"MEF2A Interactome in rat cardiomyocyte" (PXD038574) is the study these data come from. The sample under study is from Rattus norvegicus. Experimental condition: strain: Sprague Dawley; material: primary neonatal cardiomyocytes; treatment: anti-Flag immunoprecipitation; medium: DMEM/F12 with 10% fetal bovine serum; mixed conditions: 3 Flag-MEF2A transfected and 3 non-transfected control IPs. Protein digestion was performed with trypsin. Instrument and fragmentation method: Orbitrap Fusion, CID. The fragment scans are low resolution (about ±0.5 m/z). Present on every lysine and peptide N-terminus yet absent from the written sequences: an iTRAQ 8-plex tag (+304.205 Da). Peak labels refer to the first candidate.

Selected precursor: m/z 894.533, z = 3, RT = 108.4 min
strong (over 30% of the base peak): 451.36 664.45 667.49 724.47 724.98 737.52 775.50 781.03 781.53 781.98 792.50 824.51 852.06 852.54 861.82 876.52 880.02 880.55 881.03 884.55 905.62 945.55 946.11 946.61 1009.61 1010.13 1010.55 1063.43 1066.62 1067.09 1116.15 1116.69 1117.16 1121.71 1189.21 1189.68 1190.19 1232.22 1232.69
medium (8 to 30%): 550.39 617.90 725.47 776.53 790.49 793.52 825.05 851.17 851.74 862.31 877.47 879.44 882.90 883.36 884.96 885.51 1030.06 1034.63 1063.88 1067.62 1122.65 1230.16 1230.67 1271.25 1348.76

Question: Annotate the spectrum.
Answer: y1 +K at 451.36 | y2 +V at 550.39 | y3 +N at 664.45 | y4 +Q at 792.50 | y5 +I at 905.62 | y6 +E at 1034.63 | y7 +S at 1121.71 | y9 +NL at 1348.76 | y13^2 at 851.17 | b1 +K at 737.52 | b2 +F at 884.55 | b7^2 at 667.49 | b9^2 +NL at 781.03 | b10^2 +S at 824.51 | b12^2 +EI at 945.55 | b13^2 +Q at 1009.61 | b14^2 +N at 1066.62 | b15^2 +V at 1116.15 | y8^2 or b6^2 at 617.90 | y10^2 or b8^2 at 724.47 | y4 isotope at 793.52 | y7 isotope at 1122.65

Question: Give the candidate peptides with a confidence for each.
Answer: KFPGPVVNLSEIQNVK (secure)

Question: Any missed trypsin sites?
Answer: Missed after K1; count 1.

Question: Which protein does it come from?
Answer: Small muscular protein (Smpx, Q925F0), residues 59 to 74.

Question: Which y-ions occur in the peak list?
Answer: y1, y2, y3, y4, y5, y6, y7, y9 and y13.

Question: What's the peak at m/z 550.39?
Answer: m/z 550.39 represents y2, namely the last 2 residues (VK), charge 1+.